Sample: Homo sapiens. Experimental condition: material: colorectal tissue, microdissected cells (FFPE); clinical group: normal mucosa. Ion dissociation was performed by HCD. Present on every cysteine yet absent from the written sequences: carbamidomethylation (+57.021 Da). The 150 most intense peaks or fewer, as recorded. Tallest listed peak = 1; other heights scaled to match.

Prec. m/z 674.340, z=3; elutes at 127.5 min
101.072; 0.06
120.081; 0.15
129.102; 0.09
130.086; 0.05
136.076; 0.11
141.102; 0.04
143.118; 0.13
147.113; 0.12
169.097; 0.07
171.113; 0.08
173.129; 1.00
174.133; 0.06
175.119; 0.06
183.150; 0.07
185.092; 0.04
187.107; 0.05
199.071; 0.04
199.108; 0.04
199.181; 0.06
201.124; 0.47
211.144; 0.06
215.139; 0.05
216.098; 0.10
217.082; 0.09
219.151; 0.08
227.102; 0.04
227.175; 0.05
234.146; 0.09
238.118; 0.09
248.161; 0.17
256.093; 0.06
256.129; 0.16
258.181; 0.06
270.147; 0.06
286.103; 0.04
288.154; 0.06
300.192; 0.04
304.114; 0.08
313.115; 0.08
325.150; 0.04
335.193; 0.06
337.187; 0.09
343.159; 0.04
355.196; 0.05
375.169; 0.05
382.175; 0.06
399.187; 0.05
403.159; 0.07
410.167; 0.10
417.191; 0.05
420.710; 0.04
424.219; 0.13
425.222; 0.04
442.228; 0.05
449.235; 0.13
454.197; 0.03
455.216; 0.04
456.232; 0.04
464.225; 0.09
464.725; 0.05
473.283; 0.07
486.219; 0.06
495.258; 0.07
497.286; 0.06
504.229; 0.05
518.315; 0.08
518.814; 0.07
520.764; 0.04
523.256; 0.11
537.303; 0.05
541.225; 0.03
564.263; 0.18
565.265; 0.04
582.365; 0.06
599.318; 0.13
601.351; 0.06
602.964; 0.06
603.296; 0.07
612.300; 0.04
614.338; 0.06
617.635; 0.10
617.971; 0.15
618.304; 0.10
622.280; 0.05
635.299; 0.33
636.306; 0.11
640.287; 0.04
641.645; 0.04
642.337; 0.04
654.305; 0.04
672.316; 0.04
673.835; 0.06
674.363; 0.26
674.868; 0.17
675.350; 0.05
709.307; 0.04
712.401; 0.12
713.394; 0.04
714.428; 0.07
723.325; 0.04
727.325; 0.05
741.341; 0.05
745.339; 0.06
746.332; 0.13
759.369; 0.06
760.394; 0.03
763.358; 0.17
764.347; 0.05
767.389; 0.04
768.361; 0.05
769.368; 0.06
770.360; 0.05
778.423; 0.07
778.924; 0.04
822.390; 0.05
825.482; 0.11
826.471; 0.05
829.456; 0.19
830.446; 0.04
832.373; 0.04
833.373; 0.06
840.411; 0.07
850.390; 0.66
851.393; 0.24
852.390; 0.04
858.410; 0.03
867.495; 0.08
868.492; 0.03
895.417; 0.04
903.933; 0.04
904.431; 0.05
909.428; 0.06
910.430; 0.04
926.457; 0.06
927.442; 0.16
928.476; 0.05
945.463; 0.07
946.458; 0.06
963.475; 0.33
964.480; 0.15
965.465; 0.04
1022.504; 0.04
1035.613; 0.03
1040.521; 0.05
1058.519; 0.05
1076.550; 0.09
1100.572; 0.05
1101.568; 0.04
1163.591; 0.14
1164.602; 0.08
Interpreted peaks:
147.113  y1 +K
234.146  y2 +S
335.193  y3 +T
449.235  y4 +N
564.263  y5 +D
635.299  y6 +A
763.358  y7 +Q
850.390  y8 +S
963.475  y9 +L
1076.550  y10 +I
1163.591  y11 +S
201.124  b2 +SL
288.154  b3 +S
504.229  b5 +ES
672.316  b7 +PA
858.410  b9 +SV
945.463  b10 +S
129.102  y1-H2O
130.086  y1-NH3
745.339  y7-H2O
746.332  y7-NH3
832.373  y8-H2O
833.373  y8-NH3
270.147  b3-H2O
399.187  b4-H2O
486.219  b5-H2O
654.305  b7-H2O
741.341  b8-H2O
840.411  b9-H2O
927.442  b10-H2O
1040.521  b11-H2O
173.129  a2
141.102  int. PA-CO
169.097  int. PA
185.092  int. SP
187.107  int. SV
199.071  int. SE-H2O
199.181  int. IL-CO
216.098  int. SQ
217.082  int. SE
227.175  int. IL
238.118  int. SPA-H2O
256.129  int. SPA
286.103  int. SES-H2O
300.192  int. VSI
304.114  int. SES
343.159  int. SPAS
355.196  int. PASV
442.228  int. PASVS
101.072  Imm-Q
174.133  a2 iso1
565.265  y5 iso1
636.306  y6 iso1
851.393  y8 iso1
852.390  y8 iso2
946.458  b10 iso1
964.480  y9 iso1
1164.602  y11 iso1
Match: SLSESPASVSILSQADNTSK (prob. 99%)
Mods: none
Molecular formula: C83H141N23O35
Monoisotopic mass: 2019.9960 Da
Bonds covered: 15 of 19
Protein: IgGFc-binding protein (FCGBP, Q9Y6R7)
Protein positions: 59-78
Taxon: Homo sapiens
Order not fixed by the main ion series: S1-L2, E4-S5, P6-A7, S8-V9